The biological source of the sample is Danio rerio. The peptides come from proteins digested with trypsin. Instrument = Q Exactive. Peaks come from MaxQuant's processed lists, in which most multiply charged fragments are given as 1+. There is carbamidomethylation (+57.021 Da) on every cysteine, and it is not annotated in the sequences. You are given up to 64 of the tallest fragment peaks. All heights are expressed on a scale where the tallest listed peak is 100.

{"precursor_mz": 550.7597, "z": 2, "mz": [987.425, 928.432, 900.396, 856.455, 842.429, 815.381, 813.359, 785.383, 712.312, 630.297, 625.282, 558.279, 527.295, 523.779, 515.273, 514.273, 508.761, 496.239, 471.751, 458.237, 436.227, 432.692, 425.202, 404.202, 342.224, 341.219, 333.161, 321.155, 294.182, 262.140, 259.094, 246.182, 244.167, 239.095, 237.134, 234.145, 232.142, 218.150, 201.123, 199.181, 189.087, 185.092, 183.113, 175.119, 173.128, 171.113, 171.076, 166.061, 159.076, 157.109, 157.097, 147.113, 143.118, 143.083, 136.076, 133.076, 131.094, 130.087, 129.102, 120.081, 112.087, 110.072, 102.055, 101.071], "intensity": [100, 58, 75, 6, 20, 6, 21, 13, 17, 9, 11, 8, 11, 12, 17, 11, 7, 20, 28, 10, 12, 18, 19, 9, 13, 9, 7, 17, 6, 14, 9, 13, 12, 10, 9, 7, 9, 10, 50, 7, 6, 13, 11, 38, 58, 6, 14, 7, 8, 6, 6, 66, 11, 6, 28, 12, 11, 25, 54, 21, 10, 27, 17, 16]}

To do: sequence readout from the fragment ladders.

The precursor sits at m/z 550.7597 with charge 2+, so the neutral mass is 1099.505 Da.

Series: y; read from: C-terminus; start: water plus a proton (19.018):
y1 147.113: +128.095 = K
y2 262.140: +115.027 = D
y3 425.202: +163.062 = Y
y4 496.239: +71.037 = A
y5 625.282: +129.043 = E
y6 712.312: +87.030 = S
y7 813.359: +101.047 = T
y8 900.396: +87.037 = S
y9 987.425: +87.029 = S
The gap from the last y ion to the whole peptide (MH+) is 113.09, which corresponds to L/I

Match = ISSTSEAYDK, mass (calc.) = 1099.503 Da. Telling L from I takes more than these masses.

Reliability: 99%
Marked peaks: 102.06 -> immonium E | 129.10 -> y1-18 | 130.09 -> y1-17 | 136.08 -> immonium Y | 147.11 -> y1 | 171.08 -> internal ST-18 | 173.13 -> a2 | 183.11 -> b2-18 | 189.09 -> internal ST | 201.12 -> b2 | 262.14 -> y2 | 425.20 -> y3 | 496.24 -> y4 | 625.28 -> y5 | 712.31 -> y6 | 813.36 -> y7 | 900.40 -> y8 | 987.43 -> y9